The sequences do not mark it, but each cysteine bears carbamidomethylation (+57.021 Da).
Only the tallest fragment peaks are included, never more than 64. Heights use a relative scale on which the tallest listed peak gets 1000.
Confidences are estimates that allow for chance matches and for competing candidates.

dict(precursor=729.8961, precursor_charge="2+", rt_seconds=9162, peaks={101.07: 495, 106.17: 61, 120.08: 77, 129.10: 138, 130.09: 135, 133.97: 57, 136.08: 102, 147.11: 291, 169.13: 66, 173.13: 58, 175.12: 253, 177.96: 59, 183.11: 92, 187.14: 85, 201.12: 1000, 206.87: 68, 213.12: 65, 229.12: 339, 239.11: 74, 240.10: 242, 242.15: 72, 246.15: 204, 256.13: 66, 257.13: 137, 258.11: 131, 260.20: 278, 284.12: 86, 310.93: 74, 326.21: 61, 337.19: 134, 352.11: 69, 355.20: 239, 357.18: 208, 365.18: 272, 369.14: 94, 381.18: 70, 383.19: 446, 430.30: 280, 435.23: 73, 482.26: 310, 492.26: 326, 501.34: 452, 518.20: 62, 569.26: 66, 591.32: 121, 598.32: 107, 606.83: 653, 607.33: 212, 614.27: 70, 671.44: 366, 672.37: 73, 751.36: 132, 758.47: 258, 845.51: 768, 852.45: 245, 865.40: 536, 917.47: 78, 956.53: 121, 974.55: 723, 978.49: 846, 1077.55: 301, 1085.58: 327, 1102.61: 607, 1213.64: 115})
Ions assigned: {"147.11": "y1", "260.20": "y2", "430.30": "y4", "501.34": "y5", "671.44": "y7", "758.47": "y8", "845.51": "y9", "974.55": "y10", "1102.61": "y11", "672.37": "y13++", "229.12": "b2", "357.18": "b3", "129.10": "y1-H2O", "130.09": "y1-NH3", "956.53": "y10-H2O", "1085.58": "y11-NH3", "1213.64": "y12-NH3", "606.83": "y12-H2O++", "607.33": "y12-NH3++", "201.12": "a2", "240.10": "int. QE-H2O", "242.15": "int. LQ", "257.13": "int. QQ", "258.11": "int. QE", "101.07": "imm(Q)"}
Match: DLQQESSGIAGILK
Match confidence: confident
Alternative assignments: none
Chemical formula: C62H107N17O23 | Precursor mass error: +3.5 ppm | Cleavages seen: 11 of 13 | Protein match: Prolyl endopeptidase (PREP, P48147) | Taxon: Homo sapiens | Measured neutral mass: 1457.778 Da

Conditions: Sample origin: Homo sapiens. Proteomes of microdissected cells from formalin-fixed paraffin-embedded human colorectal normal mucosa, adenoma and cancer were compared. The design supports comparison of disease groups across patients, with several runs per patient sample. Experimental condition: material: colorectal tissue, microdissected cells (FFPE); clinical group: normal mucosa. Dissociation method: HCD.